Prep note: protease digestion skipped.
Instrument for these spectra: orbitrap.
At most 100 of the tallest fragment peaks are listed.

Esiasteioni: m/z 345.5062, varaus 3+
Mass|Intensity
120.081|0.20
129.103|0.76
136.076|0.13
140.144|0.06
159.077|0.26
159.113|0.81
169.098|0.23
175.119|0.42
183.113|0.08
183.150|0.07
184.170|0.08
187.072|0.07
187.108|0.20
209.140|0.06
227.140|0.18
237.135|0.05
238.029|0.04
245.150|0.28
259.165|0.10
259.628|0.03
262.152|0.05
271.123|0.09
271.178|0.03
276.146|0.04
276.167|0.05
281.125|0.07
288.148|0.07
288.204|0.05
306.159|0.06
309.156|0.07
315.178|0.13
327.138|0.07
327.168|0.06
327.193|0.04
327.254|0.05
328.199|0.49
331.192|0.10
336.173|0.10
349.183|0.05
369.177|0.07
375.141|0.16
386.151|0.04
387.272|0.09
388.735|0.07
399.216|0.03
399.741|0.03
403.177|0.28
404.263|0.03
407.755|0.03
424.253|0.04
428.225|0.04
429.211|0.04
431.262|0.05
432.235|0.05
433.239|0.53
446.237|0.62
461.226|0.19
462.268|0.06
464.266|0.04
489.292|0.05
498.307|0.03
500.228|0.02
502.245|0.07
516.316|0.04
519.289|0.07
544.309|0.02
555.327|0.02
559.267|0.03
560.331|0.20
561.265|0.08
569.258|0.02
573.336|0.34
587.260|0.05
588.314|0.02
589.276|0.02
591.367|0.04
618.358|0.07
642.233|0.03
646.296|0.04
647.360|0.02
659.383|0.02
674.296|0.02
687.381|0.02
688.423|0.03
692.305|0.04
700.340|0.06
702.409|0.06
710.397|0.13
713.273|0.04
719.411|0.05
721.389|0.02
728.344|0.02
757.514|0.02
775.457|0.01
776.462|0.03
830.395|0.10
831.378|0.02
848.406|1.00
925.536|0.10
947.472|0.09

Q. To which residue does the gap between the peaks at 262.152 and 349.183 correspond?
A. Observed difference: 87.031. Matching residue: serine (S). Residue mass: 87.032.

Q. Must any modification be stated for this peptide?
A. No modification to report.

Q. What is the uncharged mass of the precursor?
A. 1033.497 Da, calculated as (m/z − 1.00728) × 3.

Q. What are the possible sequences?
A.
#1 SVMRDPSSR (prob. 99%)

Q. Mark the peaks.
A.
| m/z | ion |
|---|---|
| 848.406 | y7 |
| 159.113 | a2 |
| 446.237 | y4 |
| 175.119 | y1 |
| 403.177 | int. MRD |
| 169.098 | b2-H2O |
| 187.108 | b2 |
| 830.395 | y7-H2O |
| 947.472 | y8 |
| 561.265 | y5 |
| 502.245 | int. VMRD |
| 700.340 | y6-NH3 |
| 349.183 | y3 |
| 262.152 | y2 |
| 428.225 | y4-H2O |
| 429.211 | y4-NH3 |
| 589.276 | b5 |
| 500.228 | int. MRDP |
| 831.378 | y7-NH3 |
Probable second peptide in the scan: DAASKAWRK (3+), giving b2 187.072, y3 489.292, y4 560.331, y5 688.423, y6 775.457